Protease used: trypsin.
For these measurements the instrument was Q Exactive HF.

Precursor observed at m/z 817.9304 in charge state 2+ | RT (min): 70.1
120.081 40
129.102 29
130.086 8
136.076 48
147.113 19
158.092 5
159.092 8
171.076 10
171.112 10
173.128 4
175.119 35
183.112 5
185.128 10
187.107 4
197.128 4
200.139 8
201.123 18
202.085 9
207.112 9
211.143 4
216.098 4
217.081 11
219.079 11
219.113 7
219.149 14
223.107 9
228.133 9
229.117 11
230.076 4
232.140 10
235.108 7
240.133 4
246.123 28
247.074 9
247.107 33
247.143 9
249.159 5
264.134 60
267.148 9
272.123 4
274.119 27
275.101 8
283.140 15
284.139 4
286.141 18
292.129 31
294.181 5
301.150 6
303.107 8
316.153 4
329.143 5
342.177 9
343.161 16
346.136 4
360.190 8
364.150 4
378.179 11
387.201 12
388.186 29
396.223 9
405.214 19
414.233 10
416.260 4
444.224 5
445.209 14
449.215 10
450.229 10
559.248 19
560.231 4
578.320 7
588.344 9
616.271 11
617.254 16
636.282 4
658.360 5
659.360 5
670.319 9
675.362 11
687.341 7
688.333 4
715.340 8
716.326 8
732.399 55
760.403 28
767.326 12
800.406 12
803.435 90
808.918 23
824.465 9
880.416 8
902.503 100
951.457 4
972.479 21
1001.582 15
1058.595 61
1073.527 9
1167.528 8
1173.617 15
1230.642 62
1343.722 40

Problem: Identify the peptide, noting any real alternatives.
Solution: QYLGDGVVAGSATIAGR (99%)

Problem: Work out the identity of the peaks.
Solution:
y1+ 175.119
y2+ 232.140
y4+ 416.260
y6+ 588.344
y8+ 732.399
y9+ 803.435
y10+ 902.503
y11+ 1001.582
y12+ 1058.595
y13+ 1173.617
y14+ 1230.642
y15+ 1343.722
b2+ 292.129
b3+ 405.214
y1-NH3+ 158.092
b2-H2O+ 274.119
b2-NH3+ 275.101
b3-H2O+ 387.201
b3-NH3+ 388.186
b4-H2O+ 444.224
b4-NH3+ 445.209
b5-H2O+ 559.248
b5-NH3+ 560.231
b6-H2O+ 616.271
b6-NH3+ 617.254
b7-H2O+ 715.340
b7-NH3+ 716.326
a2+ 264.134
p-H2O++ 808.918
int LG 171.112
int IA 185.128
int AGS 216.098
int VAG 228.133
int GDG 230.076
int DGV 272.123
int LGD 286.141
int GDGV 329.143
int LGDG 343.161
Y immonium 136.076

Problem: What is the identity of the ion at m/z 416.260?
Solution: The ion y4+ gives the peak at m/z 416.260; it corresponds to the last 4 residues (IAGR), charge 1+.

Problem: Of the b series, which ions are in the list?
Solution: b2 and b3.

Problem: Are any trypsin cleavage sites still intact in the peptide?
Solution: No site was missed.